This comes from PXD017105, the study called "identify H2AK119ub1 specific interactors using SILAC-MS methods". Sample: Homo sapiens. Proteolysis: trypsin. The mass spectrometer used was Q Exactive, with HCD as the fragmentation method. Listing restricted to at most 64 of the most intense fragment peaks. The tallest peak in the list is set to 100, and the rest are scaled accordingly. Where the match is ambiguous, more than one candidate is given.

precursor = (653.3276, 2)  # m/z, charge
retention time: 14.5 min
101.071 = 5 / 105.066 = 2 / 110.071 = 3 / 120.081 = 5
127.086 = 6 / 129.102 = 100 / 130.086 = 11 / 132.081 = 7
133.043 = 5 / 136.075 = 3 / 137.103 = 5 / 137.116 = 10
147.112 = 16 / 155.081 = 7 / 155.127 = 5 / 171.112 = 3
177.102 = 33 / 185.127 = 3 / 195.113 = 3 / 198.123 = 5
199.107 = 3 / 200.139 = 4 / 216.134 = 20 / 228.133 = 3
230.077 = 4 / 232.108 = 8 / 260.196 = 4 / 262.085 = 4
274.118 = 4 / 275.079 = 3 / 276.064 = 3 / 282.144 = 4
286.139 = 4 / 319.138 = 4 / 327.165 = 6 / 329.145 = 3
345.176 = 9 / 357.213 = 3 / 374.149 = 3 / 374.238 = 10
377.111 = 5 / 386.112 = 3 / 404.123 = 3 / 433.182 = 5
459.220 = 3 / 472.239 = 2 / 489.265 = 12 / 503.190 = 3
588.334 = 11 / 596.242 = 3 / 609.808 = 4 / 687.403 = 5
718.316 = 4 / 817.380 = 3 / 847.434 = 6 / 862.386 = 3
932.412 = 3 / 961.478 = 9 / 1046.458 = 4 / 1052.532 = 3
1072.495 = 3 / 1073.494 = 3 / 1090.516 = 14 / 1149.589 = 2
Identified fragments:
- y1-H2O+, 129.102
- y1-NH3+, 130.086
- imm C(cam), 133.043
- y1+, 147.112
- b2-H2O+, 198.123
- b2-NH3+, 199.107
- b2+, 216.134
- y2+, 260.196
- b3-H2O+, 327.165
- internal VDN, 329.145
- b3+, 345.176
- y3-NH3+, 357.213
- internal NC(cam)V, 374.149
- y3+, 374.238
- internal ENC(cam)-H2O, 386.112
- internal ENC(cam), 404.123
- b4+, 459.220
- y4-NH3+, 472.239
- y4+, 489.265
- internal ENC(cam)V, 503.190
- y5+, 588.334
- y10++, 609.808
- y6+, 687.403
- b6+, 718.316
- b7+, 817.380
- y7+, 847.434
- b8+, 932.412
- y8+, 961.478
- b9+, 1046.458
- y9-NH3+, 1073.494
- y9+, 1090.516
Putative peptide: SKENC(cam)VVDNIK - very strong, 99%
Mods: carbamidomethylation on C5
Monoisotopic mass: 1304.6395 Da
Mass error: +0.9 ppm
Backbone bonds with an ion: 10 of 10
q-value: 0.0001
Taxon: Homo sapiens
Precursor neutral mass: 1304.641 Da